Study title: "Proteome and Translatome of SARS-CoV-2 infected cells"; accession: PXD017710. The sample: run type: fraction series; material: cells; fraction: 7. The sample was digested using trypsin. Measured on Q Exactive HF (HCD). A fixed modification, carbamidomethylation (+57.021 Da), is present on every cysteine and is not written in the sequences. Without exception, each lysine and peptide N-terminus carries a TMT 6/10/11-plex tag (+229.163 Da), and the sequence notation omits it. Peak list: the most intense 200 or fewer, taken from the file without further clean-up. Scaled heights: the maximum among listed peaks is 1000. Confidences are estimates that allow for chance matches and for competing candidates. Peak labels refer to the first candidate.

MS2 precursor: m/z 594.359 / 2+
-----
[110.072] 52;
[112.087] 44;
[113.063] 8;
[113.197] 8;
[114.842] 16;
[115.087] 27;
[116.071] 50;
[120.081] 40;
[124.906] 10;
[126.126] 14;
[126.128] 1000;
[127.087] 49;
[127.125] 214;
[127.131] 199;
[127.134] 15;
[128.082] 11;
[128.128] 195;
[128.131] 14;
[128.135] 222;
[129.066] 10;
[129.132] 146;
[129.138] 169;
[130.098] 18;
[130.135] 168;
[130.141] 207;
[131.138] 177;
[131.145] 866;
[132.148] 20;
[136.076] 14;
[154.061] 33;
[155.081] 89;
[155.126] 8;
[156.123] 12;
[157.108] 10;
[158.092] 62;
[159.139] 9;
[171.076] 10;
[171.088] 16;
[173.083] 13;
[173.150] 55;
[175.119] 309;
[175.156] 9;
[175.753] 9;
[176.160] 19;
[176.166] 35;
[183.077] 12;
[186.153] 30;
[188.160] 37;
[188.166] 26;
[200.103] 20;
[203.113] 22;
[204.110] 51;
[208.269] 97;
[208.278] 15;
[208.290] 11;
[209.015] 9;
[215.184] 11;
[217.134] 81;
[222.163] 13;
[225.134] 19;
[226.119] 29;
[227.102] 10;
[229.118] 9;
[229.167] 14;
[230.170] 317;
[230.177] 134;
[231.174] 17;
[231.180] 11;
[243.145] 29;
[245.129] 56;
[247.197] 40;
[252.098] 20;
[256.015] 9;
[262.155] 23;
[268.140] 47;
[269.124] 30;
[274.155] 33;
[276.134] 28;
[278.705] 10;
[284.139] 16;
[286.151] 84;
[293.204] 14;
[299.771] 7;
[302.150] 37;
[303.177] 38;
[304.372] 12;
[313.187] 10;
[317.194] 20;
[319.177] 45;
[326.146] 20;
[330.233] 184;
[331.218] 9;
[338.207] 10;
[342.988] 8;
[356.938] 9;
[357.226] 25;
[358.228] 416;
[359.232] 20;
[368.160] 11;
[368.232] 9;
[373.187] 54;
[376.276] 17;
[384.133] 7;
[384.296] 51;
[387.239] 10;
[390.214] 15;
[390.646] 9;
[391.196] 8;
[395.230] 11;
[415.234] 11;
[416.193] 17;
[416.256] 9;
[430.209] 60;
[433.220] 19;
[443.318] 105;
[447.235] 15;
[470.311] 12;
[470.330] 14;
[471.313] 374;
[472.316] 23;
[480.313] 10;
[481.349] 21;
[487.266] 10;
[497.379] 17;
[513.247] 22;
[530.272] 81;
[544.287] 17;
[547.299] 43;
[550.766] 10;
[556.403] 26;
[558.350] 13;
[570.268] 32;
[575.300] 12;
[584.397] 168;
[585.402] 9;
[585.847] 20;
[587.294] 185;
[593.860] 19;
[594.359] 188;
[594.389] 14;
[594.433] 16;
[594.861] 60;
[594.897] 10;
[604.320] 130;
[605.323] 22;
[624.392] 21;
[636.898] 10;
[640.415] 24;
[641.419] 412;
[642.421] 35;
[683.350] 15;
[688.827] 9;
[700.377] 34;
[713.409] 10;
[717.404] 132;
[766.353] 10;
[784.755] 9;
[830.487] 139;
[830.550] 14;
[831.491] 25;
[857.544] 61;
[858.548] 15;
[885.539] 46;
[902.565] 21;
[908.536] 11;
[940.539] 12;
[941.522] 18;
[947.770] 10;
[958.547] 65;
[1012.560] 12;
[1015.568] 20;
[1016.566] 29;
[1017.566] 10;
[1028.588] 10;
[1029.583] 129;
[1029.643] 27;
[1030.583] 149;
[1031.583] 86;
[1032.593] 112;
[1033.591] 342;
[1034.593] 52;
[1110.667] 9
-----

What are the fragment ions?
175.119  y(1)
303.177  y(2)
547.299  y(4)
274.155  y(4)^2
604.320  y(5)
717.404  y(6)
830.487  y(7)
358.228  b(1)
471.313  b(2)
584.397  b(3)
641.419  b(4)
885.539  b(6)
157.108  y(1)-H2O
158.092  y(1)-NH3
286.151  y(2)-NH3
433.220  y(3)-NH3
530.272  y(4)-NH3
587.294  y(5)-NH3
700.377  y(6)-NH3
624.392  b(4)-NH3
330.233  a(1)
443.318  a(2)
556.403  a(3)
857.544  a(6)
585.847  prec-NH3^2
594.359  prec^2
127.087  internal GP-CO
155.081  internal GP
217.134  internal PF-CO
245.129  internal PF
276.134  internal FQ
302.150  internal GPF
373.187  internal PFQ
415.234  internal IGPF
430.209  internal GPFQ
112.087  immonium R-NH3
120.081  immonium F
230.170  cleaved tag
126.126  tag reporter
126.128  tag reporter
127.125  tag reporter
127.131  tag reporter
127.134  tag reporter
128.128  tag reporter
128.131  tag reporter
128.135  tag reporter
129.132  tag reporter
129.138  tag reporter
130.135  tag reporter
130.141  tag reporter
131.138  tag reporter
131.145  tag reporter
132.148  tag reporter+i
231.174  cleaved tag+i
359.232  b(1)+i
472.316  b(2)+i
585.402  b(3)+i
594.861  prec^2+i
605.323  y(5)+i
642.421  b(4)+i
831.491  y(7)+i
858.548  a(6)+i

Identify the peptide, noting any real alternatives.
QIIGPFQR [99%]